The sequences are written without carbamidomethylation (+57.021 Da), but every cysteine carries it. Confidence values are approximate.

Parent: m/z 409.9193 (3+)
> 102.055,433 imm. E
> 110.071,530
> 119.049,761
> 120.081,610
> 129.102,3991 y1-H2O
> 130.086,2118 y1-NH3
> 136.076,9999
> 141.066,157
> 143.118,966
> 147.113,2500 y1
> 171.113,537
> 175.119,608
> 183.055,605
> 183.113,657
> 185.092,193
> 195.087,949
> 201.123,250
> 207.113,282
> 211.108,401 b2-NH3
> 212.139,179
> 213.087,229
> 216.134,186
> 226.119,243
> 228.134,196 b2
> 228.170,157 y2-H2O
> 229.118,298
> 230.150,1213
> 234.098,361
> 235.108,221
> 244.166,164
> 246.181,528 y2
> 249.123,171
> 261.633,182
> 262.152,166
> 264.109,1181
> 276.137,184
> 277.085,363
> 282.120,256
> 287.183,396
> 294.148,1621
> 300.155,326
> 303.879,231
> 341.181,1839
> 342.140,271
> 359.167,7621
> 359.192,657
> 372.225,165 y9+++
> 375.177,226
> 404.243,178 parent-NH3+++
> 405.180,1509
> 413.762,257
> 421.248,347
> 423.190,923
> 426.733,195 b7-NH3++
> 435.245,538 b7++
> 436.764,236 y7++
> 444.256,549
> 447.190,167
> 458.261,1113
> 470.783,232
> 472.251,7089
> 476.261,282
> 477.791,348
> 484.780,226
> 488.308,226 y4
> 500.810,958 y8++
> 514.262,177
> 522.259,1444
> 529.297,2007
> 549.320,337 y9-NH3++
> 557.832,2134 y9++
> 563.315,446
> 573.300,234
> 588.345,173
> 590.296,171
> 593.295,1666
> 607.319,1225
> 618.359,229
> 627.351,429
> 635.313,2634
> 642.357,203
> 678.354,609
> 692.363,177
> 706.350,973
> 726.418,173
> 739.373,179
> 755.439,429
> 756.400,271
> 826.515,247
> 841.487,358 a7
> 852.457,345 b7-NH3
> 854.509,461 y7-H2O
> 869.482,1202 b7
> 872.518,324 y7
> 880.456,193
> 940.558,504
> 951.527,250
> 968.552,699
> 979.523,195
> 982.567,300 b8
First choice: LNKLRDELVK (0.99)
Elemental formula: C54H98N16O16
Share of listed intensity explained: 22%
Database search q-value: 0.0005
From protein: Filamin-A-interacting protein 1 (FILIP1, Q7Z7B0)
Location: 233-242
Protein's organism: Homo sapiens
Observed mass: 1226.736 Da
Likely interfering peptide: RSDLYAVEM(ox)K (3+), giving 294.148: y2; 359.167: b3; 423.190: y3; 472.251: b4; 522.259: y4; 593.295: y5; 635.313: b5; 706.350: b6

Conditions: This sample is of Homo sapiens origin. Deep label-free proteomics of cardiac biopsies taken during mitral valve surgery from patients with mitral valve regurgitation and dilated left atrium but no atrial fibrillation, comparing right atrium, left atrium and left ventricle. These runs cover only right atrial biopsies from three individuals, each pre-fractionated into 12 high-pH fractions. Conditions of this sample: material: right atrium biopsy; clinical group: mitral valve regurgitation; fraction: 2. Enzyme: trypsin. The instrument was Q Exactive, and the fragmentation method was HCD.